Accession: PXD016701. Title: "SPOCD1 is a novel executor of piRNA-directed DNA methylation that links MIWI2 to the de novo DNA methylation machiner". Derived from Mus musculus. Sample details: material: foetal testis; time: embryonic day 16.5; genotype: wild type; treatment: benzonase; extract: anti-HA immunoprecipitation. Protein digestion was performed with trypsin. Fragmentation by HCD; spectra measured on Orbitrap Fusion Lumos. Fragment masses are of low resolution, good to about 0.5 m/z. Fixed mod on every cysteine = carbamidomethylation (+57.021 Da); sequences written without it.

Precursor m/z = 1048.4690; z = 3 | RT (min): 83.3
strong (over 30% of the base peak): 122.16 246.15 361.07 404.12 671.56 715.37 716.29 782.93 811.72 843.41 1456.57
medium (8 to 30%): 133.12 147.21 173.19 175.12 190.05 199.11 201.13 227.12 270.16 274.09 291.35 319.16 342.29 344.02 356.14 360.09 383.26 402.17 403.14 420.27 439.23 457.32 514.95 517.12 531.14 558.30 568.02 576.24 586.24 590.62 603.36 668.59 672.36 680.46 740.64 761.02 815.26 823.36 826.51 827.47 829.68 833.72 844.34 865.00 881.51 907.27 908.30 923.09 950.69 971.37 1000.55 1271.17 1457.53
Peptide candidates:
#1 SICLEQNTQAWCDNCEKYQPTIQTR (highly likely, 90%)
Modified residues: only the fixed ones
Elemental formula: C130H203N39O46S3
Theoretical neutral mass: 3142.3907 Da
Error: -1.7 ppm
Bonds covered: 10 of 24
Protein: PAN2-PAN3 deadenylation complex catalytic subunit Pan2 (Pan2, Q8BGF7)
Position in protein: 702-726
Precursor neutral mass: 3142.385 Da
Stretches of unproven order: S1-I2, L4-E5, Q6-W11, C12-E16, K17-Y18, P20-T21, Q23-T24
Peak annotations: 173.19 is a2, 175.12 is y1, 201.13 is b2, 361.07 is b3, 404.12 is y3, 517.12 is y4, 568.02 is y9++, 603.36 is b5, 715.37 is y6, 716.29 is y6 13C, 843.41 is y7, 844.34 is y7 13C, 907.27 is y14++, 1271.17 is y20++